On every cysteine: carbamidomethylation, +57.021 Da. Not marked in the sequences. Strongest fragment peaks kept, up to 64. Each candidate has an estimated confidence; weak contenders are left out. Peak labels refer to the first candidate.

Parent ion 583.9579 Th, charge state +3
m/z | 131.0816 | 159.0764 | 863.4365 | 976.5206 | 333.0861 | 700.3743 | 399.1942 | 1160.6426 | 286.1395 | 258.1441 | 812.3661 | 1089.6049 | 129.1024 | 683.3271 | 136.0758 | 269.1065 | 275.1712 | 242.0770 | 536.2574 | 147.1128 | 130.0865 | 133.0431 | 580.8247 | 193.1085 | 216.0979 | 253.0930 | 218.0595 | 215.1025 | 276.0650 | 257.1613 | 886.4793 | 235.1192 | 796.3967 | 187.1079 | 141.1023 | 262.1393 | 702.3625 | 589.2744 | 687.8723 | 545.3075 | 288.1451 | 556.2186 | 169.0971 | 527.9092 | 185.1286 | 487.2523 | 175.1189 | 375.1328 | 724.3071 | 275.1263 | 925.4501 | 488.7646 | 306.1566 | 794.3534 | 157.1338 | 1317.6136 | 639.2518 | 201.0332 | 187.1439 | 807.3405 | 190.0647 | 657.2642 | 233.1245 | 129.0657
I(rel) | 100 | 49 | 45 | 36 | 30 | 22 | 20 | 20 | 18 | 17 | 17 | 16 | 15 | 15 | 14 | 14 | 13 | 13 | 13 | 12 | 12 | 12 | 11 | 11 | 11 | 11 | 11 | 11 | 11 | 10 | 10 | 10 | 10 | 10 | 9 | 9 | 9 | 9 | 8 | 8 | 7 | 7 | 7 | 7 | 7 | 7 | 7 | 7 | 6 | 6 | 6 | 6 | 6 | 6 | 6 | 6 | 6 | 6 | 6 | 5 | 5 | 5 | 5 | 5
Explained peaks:
147.1128 y(1) +K
275.1712 y(2) +Q
487.2523 y(4) +PD
700.3743 y(6) +GR
863.4365 y(7) +Y
976.5206 y(8) +L
488.7646 y(8)^2
1089.6049 y(9) +L
545.3075 y(9)^2
1160.6426 y(10) +A
580.8247 y(10)^2
687.8723 y(12)^2 +DV
796.3967 y(14)^2 +GC
159.0764 b(2) +SA
216.0979 b(3) +G
129.1024 y(1)-H2O
130.0865 y(1)-NH3
257.1613 y(2)-H2O
258.1441 y(2)-NH3
131.0816 a(2)
129.0657 internal-AG
157.1338 internal-AL-CO
185.1286 internal-AL
187.1079 internal-DV-CO
190.0647 internal-GC-CO
215.1025 internal-DV
218.0595 internal-GC
276.0650 internal-CD
286.1395 internal-DVA
333.0861 internal-GCD
375.1328 internal-CDV
133.0431 C(cam) immonium
136.0758 Y immonium
Putative peptide: SAGCDVALLYGRPDQK, probability 0.99
Calculated monoisotopic mass: 1748.8516 Da
Error: +0.2 ppm
Backbone bonds with an ion: 11 of 15
Taxon: Myxococcus xanthus
Residues whose order the peaks leave open: S1-A2, D5-V6, G11-R12, P13-D14

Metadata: Organism(s): Myxococcus xanthus DK 1622. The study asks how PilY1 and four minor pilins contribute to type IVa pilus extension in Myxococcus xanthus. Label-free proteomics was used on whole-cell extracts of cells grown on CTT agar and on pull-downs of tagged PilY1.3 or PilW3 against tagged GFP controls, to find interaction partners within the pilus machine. Conditions of this sample: strain: DK1622 derivative. The enzyme used for digestion was trypsin. Acquired on Q Exactive.